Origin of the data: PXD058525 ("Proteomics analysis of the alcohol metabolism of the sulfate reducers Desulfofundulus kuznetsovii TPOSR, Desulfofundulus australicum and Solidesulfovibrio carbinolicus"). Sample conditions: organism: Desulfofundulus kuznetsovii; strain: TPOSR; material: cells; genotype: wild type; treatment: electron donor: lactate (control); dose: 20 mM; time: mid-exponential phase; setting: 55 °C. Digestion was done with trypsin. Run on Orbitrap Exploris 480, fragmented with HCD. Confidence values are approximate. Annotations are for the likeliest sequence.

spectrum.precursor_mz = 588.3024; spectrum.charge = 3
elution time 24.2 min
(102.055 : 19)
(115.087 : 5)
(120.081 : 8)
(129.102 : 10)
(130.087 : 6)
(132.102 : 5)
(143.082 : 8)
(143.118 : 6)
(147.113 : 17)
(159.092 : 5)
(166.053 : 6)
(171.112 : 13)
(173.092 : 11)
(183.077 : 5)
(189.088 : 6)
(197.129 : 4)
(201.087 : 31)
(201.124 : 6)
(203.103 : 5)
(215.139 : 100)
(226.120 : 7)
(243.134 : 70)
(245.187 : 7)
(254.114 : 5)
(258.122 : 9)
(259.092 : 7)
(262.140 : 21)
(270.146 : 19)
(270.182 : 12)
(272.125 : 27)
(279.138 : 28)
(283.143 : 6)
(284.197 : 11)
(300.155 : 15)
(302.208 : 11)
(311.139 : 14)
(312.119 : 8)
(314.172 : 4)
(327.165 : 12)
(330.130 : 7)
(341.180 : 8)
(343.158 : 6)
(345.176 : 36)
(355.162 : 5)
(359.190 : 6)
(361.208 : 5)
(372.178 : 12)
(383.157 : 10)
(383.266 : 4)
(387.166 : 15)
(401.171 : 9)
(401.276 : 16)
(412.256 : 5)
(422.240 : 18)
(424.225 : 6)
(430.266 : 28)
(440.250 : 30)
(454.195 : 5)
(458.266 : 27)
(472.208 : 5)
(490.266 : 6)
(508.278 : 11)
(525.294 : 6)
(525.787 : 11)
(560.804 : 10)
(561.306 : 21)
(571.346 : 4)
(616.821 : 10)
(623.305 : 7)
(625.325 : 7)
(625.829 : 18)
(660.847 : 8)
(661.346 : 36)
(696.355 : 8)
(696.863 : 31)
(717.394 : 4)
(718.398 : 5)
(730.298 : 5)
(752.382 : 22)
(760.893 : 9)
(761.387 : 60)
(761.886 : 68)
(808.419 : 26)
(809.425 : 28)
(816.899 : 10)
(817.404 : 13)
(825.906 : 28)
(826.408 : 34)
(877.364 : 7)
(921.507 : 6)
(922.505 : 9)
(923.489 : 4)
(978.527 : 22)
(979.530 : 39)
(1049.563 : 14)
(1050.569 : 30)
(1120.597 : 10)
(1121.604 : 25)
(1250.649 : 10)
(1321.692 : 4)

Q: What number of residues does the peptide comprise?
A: 17 amino acid residues.

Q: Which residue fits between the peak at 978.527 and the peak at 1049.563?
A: Gap of 71.036 observed, consistent with residue mass 71.037 for alanine (A).

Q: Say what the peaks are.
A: a(2)+ 215.139 | b(2)+ 243.134 | internal-EAA 272.125 | y(7)+ 808.419 | y(9)+ 978.527 | y(2)+ 262.140 | E immonium 102.055 | y(1)+ 147.113 | y(10)+ 1049.563 | y(16)-NH3++ isotope 817.404 | b(3)+ 372.178 | y(4)+ 508.278 | y(16)-NH3++ 816.899 | y(1)-H2O+ 129.102 | y(11)++ 560.804 | y(11)+ 1120.597 | y(13)++ 660.847 | internal-EEA-H2O 312.119 | y(14)++ 696.355 | F immonium 120.081 | internal-EEA 330.130 | y(5)+ 623.305 | y(12)++ 625.325 | y(4)-H2O+ 490.266 | y(1)-NH3+ 130.087 | y(8)+ 921.507 | y(3)+ 361.208 | internal-EAA-H2O 254.114

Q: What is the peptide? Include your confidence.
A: LEEAAEAAGLGKDFVDK [99%]

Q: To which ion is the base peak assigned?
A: The ion a(2)+ gives the peak at m/z 215.139; it corresponds to the first 2 residues (LE), charge 1+, minus CO.

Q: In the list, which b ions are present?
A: b2 and b3.

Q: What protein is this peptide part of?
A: CO-methylating acetyl-CoA synthase (SAMN02745219_00980, A0A1M6DN89, Desulfofundulus thermosubterraneus), residues 685 to 701 (not unique: other genes encoding it, 1).